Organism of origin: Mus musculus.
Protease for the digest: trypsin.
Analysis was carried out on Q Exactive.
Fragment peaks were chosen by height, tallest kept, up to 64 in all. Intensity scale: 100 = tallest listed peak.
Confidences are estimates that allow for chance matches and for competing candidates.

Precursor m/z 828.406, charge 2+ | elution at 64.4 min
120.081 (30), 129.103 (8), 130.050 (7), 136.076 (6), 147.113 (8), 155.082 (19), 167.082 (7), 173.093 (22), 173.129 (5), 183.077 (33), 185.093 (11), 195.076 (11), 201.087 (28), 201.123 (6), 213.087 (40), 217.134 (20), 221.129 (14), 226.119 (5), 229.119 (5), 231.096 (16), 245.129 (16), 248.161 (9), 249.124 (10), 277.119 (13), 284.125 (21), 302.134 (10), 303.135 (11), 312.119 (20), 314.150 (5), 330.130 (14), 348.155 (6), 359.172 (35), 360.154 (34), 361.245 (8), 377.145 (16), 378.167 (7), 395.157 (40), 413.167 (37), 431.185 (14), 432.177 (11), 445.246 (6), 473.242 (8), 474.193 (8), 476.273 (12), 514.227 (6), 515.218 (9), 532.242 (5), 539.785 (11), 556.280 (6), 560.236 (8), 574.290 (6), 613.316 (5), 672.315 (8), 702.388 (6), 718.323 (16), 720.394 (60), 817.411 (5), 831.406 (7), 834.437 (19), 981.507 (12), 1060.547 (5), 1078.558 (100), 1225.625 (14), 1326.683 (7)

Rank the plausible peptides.
EAETFPFNPFDLTK (0.99)

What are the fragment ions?
imm. F	120.081
y(1)-H2O+	129.103
y(1)+	147.113
a(2)+	173.093
b(2)-H2O+	183.077
b(2)+	201.087
internal DL-CO	201.123
internal ET-H2O	213.087
internal FP-CO	217.134
internal TF-CO	221.129
internal DL	229.119
internal ET	231.096
internal FP	245.129
y(2)+	248.161
internal TF	249.124
a(3)+	302.134
b(3)-H2O+	312.119
b(3)+	330.130
internal PFN	359.172
internal PFD	360.154
y(3)+	361.245
internal ETF	378.167
b(4)-H2O+	413.167
internal PFDL	473.242
y(4)+	476.273
y(9)++	539.785
b(5)-H2O+	560.236
internal PFDLT	574.290
y(10)++	613.316
y(6)-H2O+	702.388
internal PFNPFD	718.323
y(6)+	720.394
y(7)-NH3+	817.411
y(7)+	834.437
y(8)+	981.507
y(9)-H2O+	1060.547
y(9)+	1078.558
y(10)+	1225.625
y(11)+	1326.683

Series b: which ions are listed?
b2 and b3.

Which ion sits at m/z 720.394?
For m/z 720.394, the assignment is y(6)+: the last 6 residues (PFDLTK), charge 1+.